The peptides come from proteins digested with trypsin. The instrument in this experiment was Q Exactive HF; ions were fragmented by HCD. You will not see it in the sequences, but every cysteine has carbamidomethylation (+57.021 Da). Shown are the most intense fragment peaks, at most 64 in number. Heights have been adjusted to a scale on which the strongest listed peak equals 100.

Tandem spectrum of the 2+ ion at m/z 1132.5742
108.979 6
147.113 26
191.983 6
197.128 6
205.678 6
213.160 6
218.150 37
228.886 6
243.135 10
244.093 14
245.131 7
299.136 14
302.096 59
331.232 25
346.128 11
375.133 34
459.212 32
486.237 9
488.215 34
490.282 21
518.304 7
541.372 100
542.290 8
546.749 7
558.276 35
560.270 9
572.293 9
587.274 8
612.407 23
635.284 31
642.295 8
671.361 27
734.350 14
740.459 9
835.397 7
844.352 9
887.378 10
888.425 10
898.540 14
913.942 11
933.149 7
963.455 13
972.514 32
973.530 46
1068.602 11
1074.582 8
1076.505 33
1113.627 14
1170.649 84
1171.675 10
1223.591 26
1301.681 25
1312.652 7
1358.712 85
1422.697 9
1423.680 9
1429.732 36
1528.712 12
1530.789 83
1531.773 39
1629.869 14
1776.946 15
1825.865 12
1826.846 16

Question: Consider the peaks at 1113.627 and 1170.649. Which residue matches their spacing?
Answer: The residue matching the gap of 57.022 is glycine (G), residue mass 57.021.

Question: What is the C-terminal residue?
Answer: Lysine (K).

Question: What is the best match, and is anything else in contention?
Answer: GADMIFVTAGMGGGTGTGAAPIIAK [99%]

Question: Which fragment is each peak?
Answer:
y5	541.37
y16	1358.71
y14	1170.65
y18	1530.79
y2	218.15
y17	1429.73
b4	375.13
b5	488.22
b11-H2O	1076.51
b6	635.28
y1	147.11
y3	331.23
y15	1301.68
y6	612.41
y20	1776.95
y19	1629.87
y10	898.54
b7	734.35
y13	1113.63
b3	244.09
b10	963.46
b9-H2O	888.43
y8	740.46
internal MI	245.13
b8	835.40

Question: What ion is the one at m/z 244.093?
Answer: The m/z 244.093 peak is b3, meaning the first 3 residues (GAD), charge 1+.

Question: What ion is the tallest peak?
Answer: The peak at m/z 541.372 is assigned to y5, which represents the last 5 residues (PIIAK), charge 1+.